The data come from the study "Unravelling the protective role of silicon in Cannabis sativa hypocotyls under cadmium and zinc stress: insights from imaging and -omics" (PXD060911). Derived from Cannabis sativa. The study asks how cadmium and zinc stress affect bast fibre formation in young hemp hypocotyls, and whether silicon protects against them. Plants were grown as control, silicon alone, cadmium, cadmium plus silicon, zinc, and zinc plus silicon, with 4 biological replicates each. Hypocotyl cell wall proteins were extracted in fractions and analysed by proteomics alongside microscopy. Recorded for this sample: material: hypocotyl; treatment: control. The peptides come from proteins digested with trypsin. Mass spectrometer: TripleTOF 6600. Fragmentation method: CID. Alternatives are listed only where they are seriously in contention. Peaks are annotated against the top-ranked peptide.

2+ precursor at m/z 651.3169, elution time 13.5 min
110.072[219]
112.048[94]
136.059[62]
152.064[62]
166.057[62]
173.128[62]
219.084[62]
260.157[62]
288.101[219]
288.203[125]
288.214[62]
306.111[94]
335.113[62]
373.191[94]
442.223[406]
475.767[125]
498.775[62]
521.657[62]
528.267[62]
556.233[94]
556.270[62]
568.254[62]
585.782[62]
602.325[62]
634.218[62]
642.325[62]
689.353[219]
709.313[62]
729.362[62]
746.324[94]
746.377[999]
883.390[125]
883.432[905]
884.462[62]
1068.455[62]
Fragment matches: 288.20 is y2 +IR, 602.33 is y5 +GQE, 689.35 is y6 +S, 746.38 is y7 +G, 883.43 is y8 +H, 442.22 is y8(2+), 306.11 is b3 +MSS, 729.36 is y7-NH3, 288.10 is b3-H2O, 110.07 is imm H
Assignment: MSSIHGSGQEIR (almost certain, 99%)
Modifications: none | Calculated monoisotopic mass: 1300.6194 Da | Mass error: -0.1 ppm | Share of listed intensity explained: 65% | Bonds covered: 6 of 11 | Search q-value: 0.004